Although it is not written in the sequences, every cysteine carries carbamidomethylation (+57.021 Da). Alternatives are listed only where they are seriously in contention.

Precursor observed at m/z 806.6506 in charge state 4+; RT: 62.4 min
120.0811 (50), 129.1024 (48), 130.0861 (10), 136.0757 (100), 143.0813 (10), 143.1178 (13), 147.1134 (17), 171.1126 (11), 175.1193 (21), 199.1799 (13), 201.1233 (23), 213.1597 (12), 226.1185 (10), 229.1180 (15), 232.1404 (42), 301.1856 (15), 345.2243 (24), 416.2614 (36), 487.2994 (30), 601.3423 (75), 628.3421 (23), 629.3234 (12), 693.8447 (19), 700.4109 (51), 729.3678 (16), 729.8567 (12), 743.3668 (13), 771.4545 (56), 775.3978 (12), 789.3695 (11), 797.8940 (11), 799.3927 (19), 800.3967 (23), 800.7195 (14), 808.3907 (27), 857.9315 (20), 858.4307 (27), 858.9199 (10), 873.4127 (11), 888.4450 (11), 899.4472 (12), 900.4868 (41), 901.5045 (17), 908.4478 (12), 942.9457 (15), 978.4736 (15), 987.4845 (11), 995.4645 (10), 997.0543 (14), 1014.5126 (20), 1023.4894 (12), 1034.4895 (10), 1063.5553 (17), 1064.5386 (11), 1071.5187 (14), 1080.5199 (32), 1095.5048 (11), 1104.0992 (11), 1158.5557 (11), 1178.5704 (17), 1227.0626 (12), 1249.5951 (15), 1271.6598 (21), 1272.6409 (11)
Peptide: AAAEAHHKAIGSVDSNGVTSAADYEAVNAALGR
How sure: strong
Molecular formula: C135H215N43O49; Monoisotopic mass: 3222.5654 Da; Error: +2.5 ppm; Backbone bonds with an ion: 13 of 32; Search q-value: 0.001; Neutral mass: 3222.573 Da; Residues whose order the peaks leave open: A3-V18, T19-A22
Fragment ions: 136.0757 -> imm Y | 601.3423 -> y6 | 771.4545 -> y8 | 700.4109 -> y7 | 232.1404 -> y2 | 900.4868 -> y9 | 416.2614 -> y4 | 487.2994 -> y5 | 858.4307 -> b18 2+ | 345.2243 -> y3 | 201.1233 -> int VT | 175.1193 -> y1 | 1014.5126 -> b22-H2O 2+ | 799.3927 -> b8-NH3 | 1178.5704 -> y11 | 1063.5553 -> y10 | 143.1178 -> int IG-CO | 1227.0626 -> b25 2+ | 1023.4894 -> b22 2+ | 171.1126 -> int IG | 143.0813 -> b2

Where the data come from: The digesting enzyme was trypsin. The method of fragmentation was HCD.